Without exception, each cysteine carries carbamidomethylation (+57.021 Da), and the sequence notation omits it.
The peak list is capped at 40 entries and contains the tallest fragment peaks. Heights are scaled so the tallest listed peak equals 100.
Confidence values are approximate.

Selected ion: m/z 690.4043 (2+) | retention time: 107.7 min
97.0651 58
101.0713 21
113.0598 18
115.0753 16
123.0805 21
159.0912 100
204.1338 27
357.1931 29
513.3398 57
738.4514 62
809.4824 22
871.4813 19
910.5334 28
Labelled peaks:
y2: 204.1338
y5: 513.3398
y7: 738.4514
y8: 809.4824
y9: 910.5334
b3: 357.1931
imm(Q): 101.0713
imm(W): 159.0912
Suggested sequence: LGWITAPQPLVGK
Chance of being right: 0.99
Matched intensity: 72%
Bonds covered: 6 of 12

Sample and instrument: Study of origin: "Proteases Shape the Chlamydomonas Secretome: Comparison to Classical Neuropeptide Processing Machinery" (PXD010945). The sample was prepared from Chlamydomonas reinhardtii. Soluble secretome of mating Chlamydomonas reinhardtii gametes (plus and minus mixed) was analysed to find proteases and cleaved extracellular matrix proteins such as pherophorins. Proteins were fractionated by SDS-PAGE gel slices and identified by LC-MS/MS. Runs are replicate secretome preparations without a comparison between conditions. Recorded for this sample: material: soluble secretome of mating gametes; extract: SDS-PAGE gel slice, tryptic digest. Protein cleavage by trypsin. Analysis was carried out on Orbitrap Fusion.